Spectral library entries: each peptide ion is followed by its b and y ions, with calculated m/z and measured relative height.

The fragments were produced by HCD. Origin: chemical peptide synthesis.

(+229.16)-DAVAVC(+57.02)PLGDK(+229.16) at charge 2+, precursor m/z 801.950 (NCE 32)
(345.197,400) = b_1
(376.276,999) = y_1
(379.734,10) = y_5 2+
(416.234,509) = b_2
(459.749,30) = y_6 2+
(491.303,110) = y_2
(515.303,759) = b_3
(548.324,350) = y_3
(586.340,919) = b_4
(661.408,60) = y_4
(685.408,719) = b_5
(758.461,899) = y_5
(845.439,569) = b_6
(918.492,759) = y_6
(942.492,30) = b_7
(1017.560,320) = y_7
(1055.576,110) = b_8
(1088.597,519) = y_8
(1112.597,50) = b_9
(1187.666,160) = y_9
(1227.624,310) = b_10
(1258.703,180) = y_10

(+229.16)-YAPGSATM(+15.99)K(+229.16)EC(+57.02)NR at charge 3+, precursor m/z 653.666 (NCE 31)
(175.119,469) = y_1
(289.162,102) = y_2
(393.234,632) = b_1
(449.193,408) = y_3
(464.271,918) = b_2
(468.250,163) = y_5 2+
(541.768,61) = y_6 2+
(561.323,41) = b_3
(578.235,102) = y_4
(592.292,102) = y_7 2+
(691.381,265) = b_9 2+
(699.837,61) = y_10 2+
(705.377,184) = b_5
(748.363,999) = y_11 2+
(755.902,489) = b_10 2+
(776.414,265) = b_6
(783.882,652) = y_12 2+
(835.918,122) = b_11 2+
(877.462,102) = b_7
(892.939,428) = b_12 2+

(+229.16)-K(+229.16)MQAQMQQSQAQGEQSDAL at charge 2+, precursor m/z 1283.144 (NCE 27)
(533.257,80) = y_5
(587.428,100) = b_1
(718.469,70) = b_2
(719.321,70) = y_7
(824.439,130) = b_10 2+
(846.527,90) = b_3
(847.379,180) = y_8
(859.958,170) = b_11 2+
(917.564,100) = b_4
(918.416,160) = y_9
(923.987,609) = b_12 2+
(952.498,160) = b_13 2+
(1017.019,400) = b_14 2+
(1045.623,170) = b_5
(1046.475,60) = y_10
(1081.048,420) = b_15 2+
(1124.564,230) = b_16 2+
(1133.507,90) = y_11
(1176.663,160) = b_6
(1182.078,999) = b_17 2+
(1217.596,669) = b_18 2+
(1261.566,50) = y_12
(1304.722,130) = b_7
(1389.624,40) = y_13
(1432.781,180) = b_8
(1519.812,130) = b_9
(1647.871,100) = b_10
(1718.908,90) = b_11
(1846.967,40) = b_12

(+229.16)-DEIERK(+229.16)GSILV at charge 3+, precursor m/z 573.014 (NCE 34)
(231.170,500) = y_2
(345.197,999) = b_1
(474.240,999) = b_2
(501.337,999) = y_7 2+
(587.324,500) = b_3
(622.400,500) = y_9 2+
(686.922,999) = y_10 2+

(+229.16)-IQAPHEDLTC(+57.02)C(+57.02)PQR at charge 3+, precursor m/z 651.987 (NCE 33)
(175.119,200) = y_1
(343.254,70) = b_1
(388.734,569) = b_5 2+
(400.230,120) = y_3
(453.256,360) = b_6 2+
(471.313,170) = b_2
(510.769,999) = b_7 2+
(542.350,679) = b_3
(560.261,100) = y_4
(567.311,160) = b_8 2+
(617.835,80) = b_9 2+
(639.403,80) = b_4
(658.280,40) = y_10 2+
(706.806,60) = y_11 2+
(720.292,200) = y_5
(776.462,50) = b_5
(821.339,370) = y_6
(934.423,160) = y_7
(1049.450,300) = y_8
(1178.493,260) = y_9

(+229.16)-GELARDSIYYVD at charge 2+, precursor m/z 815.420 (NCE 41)
(134.045,50) = y_1
(233.113,310) = y_2
(287.192,240) = b_1
(416.234,699) = b_2
(436.245,789) = b_6 2+
(479.761,719) = b_7 2+
(529.318,699) = b_3
(536.303,579) = b_8 2+
(600.355,679) = b_4
(617.835,999) = b_9 2+
(699.367,380) = b_10 2+
(871.484,70) = b_6
(958.516,150) = b_7
(1071.600,150) = b_8
(1214.605,110) = y_10
(1234.663,110) = b_9

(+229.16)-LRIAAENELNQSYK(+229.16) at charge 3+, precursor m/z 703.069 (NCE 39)
(250.181,60) = b_2 2+
(270.173,20) = y_2 2+
(306.723,10) = b_3 2+
(342.242,40) = b_4 2+
(343.254,40) = b_1
(376.276,709) = y_1
(377.760,50) = b_5 2+
(442.282,240) = b_6 2+
(499.303,480) = b_7 2+
(539.339,500) = y_2
(555.803,40) = y_7 2+
(563.825,999) = b_8 2+
(612.439,10) = b_3
(620.367,210) = b_9 2+
(626.371,669) = y_3
(677.388,250) = b_10 2+
(683.477,40) = b_4
(741.417,70) = b_11 2+
(754.430,160) = y_4
(784.933,20) = b_12 2+
(868.473,220) = y_5
(883.556,100) = b_6
(981.557,70) = y_6
(997.599,100) = b_7
(1110.599,20) = y_7
(1126.642,200) = b_8
(1239.726,30) = b_9
(1353.769,20) = b_10

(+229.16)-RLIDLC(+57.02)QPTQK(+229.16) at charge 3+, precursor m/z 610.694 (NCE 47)
(193.639,110) = b_1 2+
(250.181,50) = b_2 2+
(306.723,40) = b_3 2+
(364.237,999) = b_4 2+
(376.276,420) = y_1
(386.271,120) = b_1
(420.779,50) = b_5 2+
(499.355,40) = b_2
(500.794,40) = b_6 2+
(504.334,270) = y_2
(564.823,30) = b_7 2+
(605.382,160) = y_3
(612.439,40) = b_3
(702.435,170) = y_4
(727.466,250) = b_4
(840.550,30) = b_5
(1000.581,30) = b_6

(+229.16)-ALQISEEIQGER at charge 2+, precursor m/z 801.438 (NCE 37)
(175.119,679) = y_1
(301.207,999) = b_1
(304.162,50) = y_2
(361.183,150) = y_3
(414.291,589) = b_2
(489.242,130) = y_4
(542.350,919) = b_3
(602.326,400) = y_5
(655.434,390) = b_4
(731.368,260) = y_6
(742.466,190) = b_5
(860.411,90) = y_7
(871.509,280) = b_6
(947.443,400) = y_8
(1000.551,519) = b_7
(1060.527,290) = y_9
(1113.635,130) = b_8
(1188.585,250) = y_10
(1241.694,50) = b_9
(1298.715,20) = b_10
(1301.670,300) = y_11

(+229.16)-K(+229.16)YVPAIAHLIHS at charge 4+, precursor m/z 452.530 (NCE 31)
(106.050,40) = y_1
(243.109,120) = y_2
(294.218,10) = b_1 2+
(303.672,130) = y_5 2+
(339.190,70) = y_6 2+
(356.193,60) = y_3
(375.749,70) = b_2 2+
(395.732,10) = y_7 2+
(425.284,500) = b_3 2+
(446.948,310) = b_8 3+
(469.277,80) = y_4
(473.810,40) = b_4 2+
(479.777,20) = y_9 2+
(484.643,160) = b_9 3+
(509.328,999) = b_5 2+
(522.338,50) = b_10 3+
(565.871,320) = b_6 2+
(568.024,10) = b_11 3+
(601.389,380) = b_7 2+
(606.336,80) = y_5
(669.919,40) = b_8 2+
(677.373,60) = y_6
(726.461,10) = b_9 2+
(849.560,10) = b_3

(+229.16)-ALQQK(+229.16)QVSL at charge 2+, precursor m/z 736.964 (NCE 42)
(132.102,10) = y_1
(219.134,50) = y_2
(301.207,999) = b_1
(414.291,460) = b_2
(514.337,390) = b_5 2+
(542.350,390) = b_3
(578.366,390) = b_6 2+
(627.900,90) = b_7 2+
(670.409,220) = b_4
(671.416,80) = b_8 2+
(803.519,80) = y_5
(931.577,50) = y_6
(1059.636,50) = y_7
(1155.725,20) = b_6
(1172.720,40) = y_8

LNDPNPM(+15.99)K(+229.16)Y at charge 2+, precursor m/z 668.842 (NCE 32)
(182.081,50) = y_1
(228.134,90) = b_2
(343.161,180) = b_3
(392.217,589) = y_4 2+
(449.239,60) = y_5 2+
(497.765,290) = y_6 2+
(539.339,150) = y_2
(554.257,60) = b_5
(555.279,80) = y_7 2+
(578.305,50) = b_8 2+
(686.374,60) = y_3
(783.427,999) = y_4
(897.470,140) = y_5
(994.523,260) = y_6
(1109.550,70) = y_7

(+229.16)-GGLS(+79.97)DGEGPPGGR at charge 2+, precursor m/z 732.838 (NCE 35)
(175.119,629) = y_1
(232.140,40) = y_2
(287.192,170) = b_1
(344.213,160) = b_2
(386.215,60) = y_4
(457.297,180) = b_3
(483.267,220) = y_5
(540.289,779) = y_6
(669.331,130) = y_7
(726.353,999) = y_8
(739.323,60) = b_5
(841.380,110) = y_9